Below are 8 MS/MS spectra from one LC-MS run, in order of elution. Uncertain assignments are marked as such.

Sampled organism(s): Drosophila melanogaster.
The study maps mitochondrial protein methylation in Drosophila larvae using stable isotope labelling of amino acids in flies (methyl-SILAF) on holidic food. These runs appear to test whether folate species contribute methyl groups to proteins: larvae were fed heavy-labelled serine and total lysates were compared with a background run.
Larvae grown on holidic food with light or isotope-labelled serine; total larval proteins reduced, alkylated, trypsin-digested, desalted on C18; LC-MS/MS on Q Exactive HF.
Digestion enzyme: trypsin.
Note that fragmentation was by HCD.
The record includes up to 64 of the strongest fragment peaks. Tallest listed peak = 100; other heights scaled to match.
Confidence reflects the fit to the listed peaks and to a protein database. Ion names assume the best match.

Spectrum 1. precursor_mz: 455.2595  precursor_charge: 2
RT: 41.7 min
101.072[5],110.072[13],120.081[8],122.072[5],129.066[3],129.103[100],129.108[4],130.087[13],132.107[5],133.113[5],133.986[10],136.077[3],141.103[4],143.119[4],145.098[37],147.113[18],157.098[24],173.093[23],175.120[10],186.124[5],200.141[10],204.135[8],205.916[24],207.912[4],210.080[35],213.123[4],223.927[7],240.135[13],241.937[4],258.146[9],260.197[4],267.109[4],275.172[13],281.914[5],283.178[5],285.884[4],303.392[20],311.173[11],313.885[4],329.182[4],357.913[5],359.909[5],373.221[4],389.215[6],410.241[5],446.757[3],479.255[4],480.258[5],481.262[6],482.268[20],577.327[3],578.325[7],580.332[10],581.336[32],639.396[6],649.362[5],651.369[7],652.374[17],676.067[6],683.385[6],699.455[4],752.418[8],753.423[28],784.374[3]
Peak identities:
y1+ 147.113
y4+ 482.268
y5+ 581.336
b2+ 200.141
b3+ 329.182
y1-H2O+ 129.103
y1-NH3+ 130.087
b3-H2O+ 311.173
b4-H2O+ 410.241
imm(F) 120.081
Top candidate: KAEVFSTK (55%)

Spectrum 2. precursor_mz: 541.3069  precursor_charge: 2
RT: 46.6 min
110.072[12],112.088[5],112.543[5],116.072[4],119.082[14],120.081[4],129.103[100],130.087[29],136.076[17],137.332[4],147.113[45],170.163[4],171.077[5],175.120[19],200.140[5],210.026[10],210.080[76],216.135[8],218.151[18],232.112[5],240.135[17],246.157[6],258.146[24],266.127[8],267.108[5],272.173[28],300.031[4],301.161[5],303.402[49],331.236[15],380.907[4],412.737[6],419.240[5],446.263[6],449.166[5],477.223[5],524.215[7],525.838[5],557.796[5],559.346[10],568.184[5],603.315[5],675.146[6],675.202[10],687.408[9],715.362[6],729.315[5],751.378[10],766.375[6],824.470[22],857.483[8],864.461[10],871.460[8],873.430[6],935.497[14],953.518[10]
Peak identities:
y1+ 147.113
y2+ 218.151
y7+ 824.470
y7++ 412.737
y8+ 953.518
b2+ 258.146
b7+ 864.461
b8+ 935.497
y1-H2O+ 129.103
y1-NH3+ 130.087
y2-H2O+ 200.140
b2-H2O+ 240.135
imm(H) 110.072
Top candidate: KEIQDLHAK (50%) or KEIQDHLAK (5%)

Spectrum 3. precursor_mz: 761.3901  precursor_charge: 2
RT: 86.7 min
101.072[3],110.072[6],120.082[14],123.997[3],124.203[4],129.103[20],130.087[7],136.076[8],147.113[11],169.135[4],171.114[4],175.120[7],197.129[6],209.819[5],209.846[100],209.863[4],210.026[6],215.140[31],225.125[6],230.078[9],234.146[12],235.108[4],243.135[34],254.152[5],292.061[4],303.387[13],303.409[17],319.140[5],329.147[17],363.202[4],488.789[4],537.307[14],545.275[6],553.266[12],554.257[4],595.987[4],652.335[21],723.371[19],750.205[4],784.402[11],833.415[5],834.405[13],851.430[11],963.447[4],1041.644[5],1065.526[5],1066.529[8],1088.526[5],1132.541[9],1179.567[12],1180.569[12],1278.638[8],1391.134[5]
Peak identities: no ion series assigned
Top candidate: unknown

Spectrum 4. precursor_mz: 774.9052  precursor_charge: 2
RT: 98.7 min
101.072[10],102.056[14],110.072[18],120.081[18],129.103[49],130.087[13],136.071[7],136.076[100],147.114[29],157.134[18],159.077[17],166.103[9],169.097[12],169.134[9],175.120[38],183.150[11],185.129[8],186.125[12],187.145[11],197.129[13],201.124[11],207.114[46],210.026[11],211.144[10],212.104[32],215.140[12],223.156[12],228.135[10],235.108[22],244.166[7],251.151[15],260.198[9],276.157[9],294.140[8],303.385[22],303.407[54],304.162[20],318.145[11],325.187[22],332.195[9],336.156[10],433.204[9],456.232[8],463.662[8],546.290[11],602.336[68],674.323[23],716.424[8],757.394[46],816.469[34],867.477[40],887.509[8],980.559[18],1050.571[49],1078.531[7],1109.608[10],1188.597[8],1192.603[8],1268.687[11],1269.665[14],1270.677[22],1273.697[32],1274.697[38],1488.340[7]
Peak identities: no ion series assigned
Top candidate: unidentified

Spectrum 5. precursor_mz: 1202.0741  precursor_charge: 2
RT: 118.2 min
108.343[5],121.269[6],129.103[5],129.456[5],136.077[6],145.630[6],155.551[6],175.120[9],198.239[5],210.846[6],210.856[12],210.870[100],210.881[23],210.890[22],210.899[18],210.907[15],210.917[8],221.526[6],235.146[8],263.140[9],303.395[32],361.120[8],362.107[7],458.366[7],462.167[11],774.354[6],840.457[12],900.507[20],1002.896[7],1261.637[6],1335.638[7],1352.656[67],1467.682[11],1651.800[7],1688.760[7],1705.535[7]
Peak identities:
y1+ 175.120
y6+ 840.457
y10+ 1352.656
y11+ 1467.682
y13+ 1651.800
b2+ 263.140
y10-NH3+ 1335.638
a2+ 235.146
internal C[+57.0215]EA 361.120
internal TC[+57.0215]EA 462.167
imm(Y) 136.077
Top candidate: VYVTC[+57.0215]EAIDPNWDHTWIQR (90%)
Modifications: carbamidomethylation on C5
Share of listed intensity explained: 31%
Bonds covered: 6 of 18
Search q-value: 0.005

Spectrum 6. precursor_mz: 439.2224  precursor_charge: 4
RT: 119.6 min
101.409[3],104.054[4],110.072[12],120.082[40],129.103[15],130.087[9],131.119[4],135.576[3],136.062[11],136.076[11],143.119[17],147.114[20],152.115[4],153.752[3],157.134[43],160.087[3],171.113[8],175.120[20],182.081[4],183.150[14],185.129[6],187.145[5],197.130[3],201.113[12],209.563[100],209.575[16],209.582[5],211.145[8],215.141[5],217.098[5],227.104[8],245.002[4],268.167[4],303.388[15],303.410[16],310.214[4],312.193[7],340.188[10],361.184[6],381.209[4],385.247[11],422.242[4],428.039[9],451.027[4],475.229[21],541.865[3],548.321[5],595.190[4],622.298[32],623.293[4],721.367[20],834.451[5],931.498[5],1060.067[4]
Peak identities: no ion series assigned
Top candidate: unidentified
Seems to contain ions of: GLITPIVFNADR, charge 3, m/z 439.25; its peaks: b2+ 171.113, y1+ 175.120, y3+ 361.184, b4+ 385.247, y4+ 475.229, y5+ 622.298, y6+ 721.367, y7+ 834.451, y8+ 931.498

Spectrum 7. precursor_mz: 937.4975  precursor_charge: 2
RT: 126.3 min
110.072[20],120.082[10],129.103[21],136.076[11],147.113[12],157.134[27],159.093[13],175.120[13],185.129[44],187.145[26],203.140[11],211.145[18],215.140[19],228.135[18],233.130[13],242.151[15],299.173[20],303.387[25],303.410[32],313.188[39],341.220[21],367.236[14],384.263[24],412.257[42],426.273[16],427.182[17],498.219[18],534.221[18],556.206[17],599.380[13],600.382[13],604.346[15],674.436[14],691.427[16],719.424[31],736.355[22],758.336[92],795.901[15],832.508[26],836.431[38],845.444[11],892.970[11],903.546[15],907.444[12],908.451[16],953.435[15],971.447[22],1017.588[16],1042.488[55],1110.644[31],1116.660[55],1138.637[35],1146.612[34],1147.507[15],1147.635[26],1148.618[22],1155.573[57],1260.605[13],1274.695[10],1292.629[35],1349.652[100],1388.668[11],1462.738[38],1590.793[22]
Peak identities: no ion series assigned
Top candidate: none found

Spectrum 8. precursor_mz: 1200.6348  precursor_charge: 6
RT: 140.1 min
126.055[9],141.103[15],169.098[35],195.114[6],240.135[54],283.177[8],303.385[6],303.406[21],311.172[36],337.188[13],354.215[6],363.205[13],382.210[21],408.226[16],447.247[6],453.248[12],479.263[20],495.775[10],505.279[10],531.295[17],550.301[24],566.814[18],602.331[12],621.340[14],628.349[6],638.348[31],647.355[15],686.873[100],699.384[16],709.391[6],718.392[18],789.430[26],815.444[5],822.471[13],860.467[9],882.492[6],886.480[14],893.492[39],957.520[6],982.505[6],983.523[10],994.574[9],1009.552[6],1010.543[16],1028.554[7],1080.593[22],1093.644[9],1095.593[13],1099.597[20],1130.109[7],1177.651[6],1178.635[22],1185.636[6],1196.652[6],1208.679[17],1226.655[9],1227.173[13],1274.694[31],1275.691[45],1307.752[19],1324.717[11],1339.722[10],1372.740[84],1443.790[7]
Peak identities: no ion series assigned
Top candidate: not identified